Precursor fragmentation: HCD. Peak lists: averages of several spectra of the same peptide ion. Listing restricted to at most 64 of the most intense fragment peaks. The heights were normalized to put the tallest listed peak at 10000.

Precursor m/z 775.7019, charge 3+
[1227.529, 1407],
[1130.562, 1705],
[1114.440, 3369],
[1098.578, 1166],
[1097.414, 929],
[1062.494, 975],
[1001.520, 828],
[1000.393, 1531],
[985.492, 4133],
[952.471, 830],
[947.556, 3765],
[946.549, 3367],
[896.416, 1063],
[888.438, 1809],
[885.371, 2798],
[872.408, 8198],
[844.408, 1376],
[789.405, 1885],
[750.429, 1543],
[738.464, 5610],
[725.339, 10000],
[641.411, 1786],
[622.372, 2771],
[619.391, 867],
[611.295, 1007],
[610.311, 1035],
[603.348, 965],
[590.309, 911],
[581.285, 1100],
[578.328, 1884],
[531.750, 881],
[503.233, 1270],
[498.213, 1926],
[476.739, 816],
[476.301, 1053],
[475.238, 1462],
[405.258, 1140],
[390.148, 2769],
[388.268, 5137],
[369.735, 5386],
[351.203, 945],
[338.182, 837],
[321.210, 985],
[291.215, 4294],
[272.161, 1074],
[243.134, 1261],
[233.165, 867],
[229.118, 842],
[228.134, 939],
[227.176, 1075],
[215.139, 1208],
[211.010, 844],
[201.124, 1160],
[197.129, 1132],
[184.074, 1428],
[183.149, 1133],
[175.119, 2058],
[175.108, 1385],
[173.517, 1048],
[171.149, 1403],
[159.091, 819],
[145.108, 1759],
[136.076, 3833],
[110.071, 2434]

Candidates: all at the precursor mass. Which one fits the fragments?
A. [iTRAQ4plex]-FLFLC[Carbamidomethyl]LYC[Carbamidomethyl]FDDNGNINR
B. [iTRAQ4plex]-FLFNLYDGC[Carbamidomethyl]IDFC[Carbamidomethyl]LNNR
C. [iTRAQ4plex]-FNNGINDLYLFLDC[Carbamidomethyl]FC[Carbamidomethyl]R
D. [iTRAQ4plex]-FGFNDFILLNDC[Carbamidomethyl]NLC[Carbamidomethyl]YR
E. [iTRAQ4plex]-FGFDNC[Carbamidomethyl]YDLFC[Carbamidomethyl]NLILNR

Answer: D
b and y ions matched in the spectrum: 2 for A, 2 for B, 1 for C, 13 for D and 4 for E.

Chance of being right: 0.99
Ions assigned:
725.339	b5
872.408	b6
985.492	b7
136.076	immonium Y
1114.440	y8
885.371	y6
175.119	y1
498.213	y3
145.108	cleaved tag
1000.393	y7
1227.529	y9
844.408	a6
1098.578	b8
610.311	b4
611.295	y4
1097.414	y8-17
338.182	y2